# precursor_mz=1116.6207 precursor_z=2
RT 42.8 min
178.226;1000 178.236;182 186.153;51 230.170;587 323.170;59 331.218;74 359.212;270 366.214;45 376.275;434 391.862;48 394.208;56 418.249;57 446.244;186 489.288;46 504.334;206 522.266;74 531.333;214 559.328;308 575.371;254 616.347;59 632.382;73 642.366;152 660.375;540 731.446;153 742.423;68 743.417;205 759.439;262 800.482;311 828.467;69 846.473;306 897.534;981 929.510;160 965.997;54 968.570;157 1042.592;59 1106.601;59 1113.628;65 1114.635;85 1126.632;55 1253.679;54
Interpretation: (tmt)-ESLTVSM(ox)LASAPPQAQK(tmt)
How sure: high
Runners-up: none in contention
Molecular formula: C91[13C]8H168N22[15N]2O31S | Theoretical neutral mass: 2231.2237 Da | Precursor mass error: +1.4 ppm | Matched intensity: 78% | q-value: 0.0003 | Order not shown by the fragments: M7-L8, A9-S10, P13-Q14
Peak annotations: 376.275 is y_1, 504.334 is y_2, 575.371 is y_3, 800.482 is y_5, 897.534 is y_6, 968.570 is y_7, 1126.632 is y_9, 359.212 is b_1, 446.244 is b_2, 559.328 is b_3, 660.375 is b_4, 759.439 is b_5, 846.473 is b_6, 1106.601 is b_8, 642.366 is b_4-H2O, 828.467 is b_6-H2O, 929.510 is b_7-CH4SO, 1042.592 is b_8-CH4SO, 1113.628 is b_9-CH4SO, 331.218 is a_1, 418.249 is a_2, 531.333 is a_3, 632.382 is a_4, 731.446 is a_5, 323.170 is int PPQ, 394.208 is int APPQ, 522.266 is int PPQAQ, 230.170 is whole tag, 1114.635 is b_9-CH4SO isotope

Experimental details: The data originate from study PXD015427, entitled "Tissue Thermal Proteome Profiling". Sample organism: Rattus norvegicus. Proteins were digested with trypsin. The peptide ions were fragmented by HCD; the mass spectrometer was Q Exactive.